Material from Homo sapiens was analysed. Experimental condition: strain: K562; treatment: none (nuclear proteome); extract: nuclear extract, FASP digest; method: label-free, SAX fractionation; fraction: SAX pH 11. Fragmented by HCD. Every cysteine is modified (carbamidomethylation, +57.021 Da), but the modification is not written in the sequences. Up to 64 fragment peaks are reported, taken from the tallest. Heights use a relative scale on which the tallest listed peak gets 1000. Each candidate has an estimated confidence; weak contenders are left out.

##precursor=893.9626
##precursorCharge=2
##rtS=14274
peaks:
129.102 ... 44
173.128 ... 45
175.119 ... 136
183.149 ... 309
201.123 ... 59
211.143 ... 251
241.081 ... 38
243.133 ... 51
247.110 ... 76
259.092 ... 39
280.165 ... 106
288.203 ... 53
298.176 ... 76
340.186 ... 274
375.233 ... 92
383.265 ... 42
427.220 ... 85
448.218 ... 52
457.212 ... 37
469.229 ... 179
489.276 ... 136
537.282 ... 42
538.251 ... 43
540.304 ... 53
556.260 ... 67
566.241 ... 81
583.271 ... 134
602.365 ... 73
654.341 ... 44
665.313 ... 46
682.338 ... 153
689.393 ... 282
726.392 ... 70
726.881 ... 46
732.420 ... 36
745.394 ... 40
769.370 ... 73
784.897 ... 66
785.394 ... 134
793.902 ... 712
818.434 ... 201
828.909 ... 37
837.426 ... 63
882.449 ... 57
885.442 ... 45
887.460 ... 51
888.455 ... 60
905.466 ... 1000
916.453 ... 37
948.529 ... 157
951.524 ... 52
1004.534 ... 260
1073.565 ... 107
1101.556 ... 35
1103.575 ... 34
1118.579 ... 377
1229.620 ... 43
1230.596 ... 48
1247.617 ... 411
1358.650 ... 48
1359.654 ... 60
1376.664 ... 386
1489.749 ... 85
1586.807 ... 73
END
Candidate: ISPLEENVSESLNSLR
Estimated probability: 99%
Monoisotopic mass: 1785.9109 Da
Precursor mass error: -0.1 ppm
Organism: Homo sapiens
Observed mass: 1785.911 Da
Order not shown by the fragments: none
Ion assignments: [(173.128, "a2"), (175.119, "y1"), (183.149, "internal-PL-CO"), (201.123, "b2"), (211.143, "internal-PL"), (241.081, "internal-EE-H2O"), (243.133, "internal-LE"), (259.092, "internal-EE"), (280.165, "b3-H2O"), (288.203, "y2"), (298.176, "b3"), (340.186, "internal-PLE"), (375.233, "y3"), (427.220, "internal-SPLE"), (469.229, "internal-PLEE"), (489.276, "y4"), (540.304, "b5"), (583.271, "internal-PLEEN"), (602.365, "y5"), (682.338, "internal-PLEENV"), (689.393, "y6"), (784.897, "y14-H2O++"), (785.394, "y14-NH3++"), (793.902, "y14++"), (818.434, "y7"), (828.909, "y15-NH3++"), (837.426, "y15++"), (882.449, "b8"), (885.442, "precursor-NH3++"), (887.460, "y8-H2O"), (905.466, "y8"), (1004.534, "y9"), (1101.556, "y10-NH3"), (1118.579, "y10"), (1229.620, "y11-H2O"), (1230.596, "y11-NH3"), (1247.617, "y11"), (1358.650, "y12-H2O"), (1359.654, "y12-H2O M+1"), (1376.664, "y12"), (1489.749, "y13"), (1586.807, "y14")]